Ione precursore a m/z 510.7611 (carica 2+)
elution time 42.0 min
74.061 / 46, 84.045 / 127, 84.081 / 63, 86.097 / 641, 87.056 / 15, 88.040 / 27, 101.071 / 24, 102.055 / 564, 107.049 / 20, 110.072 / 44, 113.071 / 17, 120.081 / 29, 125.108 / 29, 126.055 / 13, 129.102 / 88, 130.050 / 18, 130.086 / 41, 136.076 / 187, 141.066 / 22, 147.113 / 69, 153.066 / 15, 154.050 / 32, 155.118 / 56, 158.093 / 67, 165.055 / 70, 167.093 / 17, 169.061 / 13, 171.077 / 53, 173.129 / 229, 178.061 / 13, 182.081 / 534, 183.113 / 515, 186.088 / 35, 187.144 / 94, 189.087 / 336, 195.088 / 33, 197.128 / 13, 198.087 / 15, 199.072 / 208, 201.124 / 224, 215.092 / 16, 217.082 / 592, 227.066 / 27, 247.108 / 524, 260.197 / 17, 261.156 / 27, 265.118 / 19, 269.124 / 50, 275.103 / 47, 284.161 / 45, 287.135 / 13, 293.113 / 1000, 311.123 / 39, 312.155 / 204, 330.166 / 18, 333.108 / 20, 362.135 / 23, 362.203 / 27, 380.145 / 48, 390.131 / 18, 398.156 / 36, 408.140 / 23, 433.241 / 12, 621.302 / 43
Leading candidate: NATIGMATNK 85%; or anything else 15%
Modifications: none
Molecular formula: C41H73N13O15S
Monoisotopic mass: 1019.5070 Da
Error: +0.7 ppm
Share of listed intensity explained: 17%
Backbone bonds with an ion: 7 of 9
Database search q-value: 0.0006
Precursor neutral mass: 1019.508 Da
Specificity: one end was not made by the enzyme
Peak identities: 86.097 -> imm(L/I); 129.102 -> y1-H2O; 147.113 -> y1; 158.093 -> a2; 84.081 -> imm(K-NH3); 269.124 -> b3-H2O; 74.061 -> imm(T); 621.302 -> y6; 130.086 -> y1-NH3; 186.088 -> b2; 362.203 -> y3; 261.156 -> y2; 87.056 -> a1; 169.061 -> b2-NH3; 287.135 -> b3; 433.241 -> y4

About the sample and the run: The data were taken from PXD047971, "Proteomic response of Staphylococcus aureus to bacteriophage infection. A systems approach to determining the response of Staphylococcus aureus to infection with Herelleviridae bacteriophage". The sample comes from Staphylococcus aureus. Experimental condition: strain: SA191REV (sequence type 239); material: cells; medium: LB. Digestion was done with trypsin. MS/MS acquired on Q Exactive HF.